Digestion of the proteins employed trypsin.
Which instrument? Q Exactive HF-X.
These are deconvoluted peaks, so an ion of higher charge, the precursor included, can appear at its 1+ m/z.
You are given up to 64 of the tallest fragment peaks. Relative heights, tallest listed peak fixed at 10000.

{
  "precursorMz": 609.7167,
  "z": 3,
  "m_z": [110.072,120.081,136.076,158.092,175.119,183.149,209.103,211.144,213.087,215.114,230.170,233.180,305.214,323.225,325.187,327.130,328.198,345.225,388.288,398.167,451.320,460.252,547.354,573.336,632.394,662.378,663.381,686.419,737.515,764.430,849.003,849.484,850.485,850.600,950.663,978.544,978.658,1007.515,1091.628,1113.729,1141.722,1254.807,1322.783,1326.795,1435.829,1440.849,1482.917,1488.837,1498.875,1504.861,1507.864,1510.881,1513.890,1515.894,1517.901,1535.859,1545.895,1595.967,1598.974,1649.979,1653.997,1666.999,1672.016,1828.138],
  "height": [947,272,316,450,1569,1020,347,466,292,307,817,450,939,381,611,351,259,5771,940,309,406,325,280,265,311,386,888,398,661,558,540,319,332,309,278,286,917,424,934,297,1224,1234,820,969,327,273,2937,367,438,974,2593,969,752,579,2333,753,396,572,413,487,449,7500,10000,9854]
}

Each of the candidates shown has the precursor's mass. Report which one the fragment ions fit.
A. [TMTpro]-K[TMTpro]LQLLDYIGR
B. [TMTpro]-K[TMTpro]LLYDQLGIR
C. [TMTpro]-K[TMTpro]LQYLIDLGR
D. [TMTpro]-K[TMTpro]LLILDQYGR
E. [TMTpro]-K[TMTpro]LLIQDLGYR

Answer: C, [TMTpro]-K[TMTpro]LQYLIDLGR. Matched ions (b and y): 7 for A, 5 for B, 12 for C, 3 for D and 3 for E.

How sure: high
Ions assigned: [(175.119, "y_1"), (345.225, "y_3"), (460.252, "y_4"), (573.336, "y_5"), (686.419, "y_6"), (849.484, "y_7"), (737.515, "b_1"), (850.600, "b_2"), (978.658, "b_3"), (1141.722, "b_4"), (1254.807, "b_5"), (1482.917, "b_7"), (158.092, "y_1-NH3"), (215.114, "y_2-NH3"), (328.198, "y_3-NH3"), (950.663, "a_3"), (1113.729, "a_4"), (136.076, "imm Y"), (305.214, "cleaved tag"), (850.485, "y_7 13C")]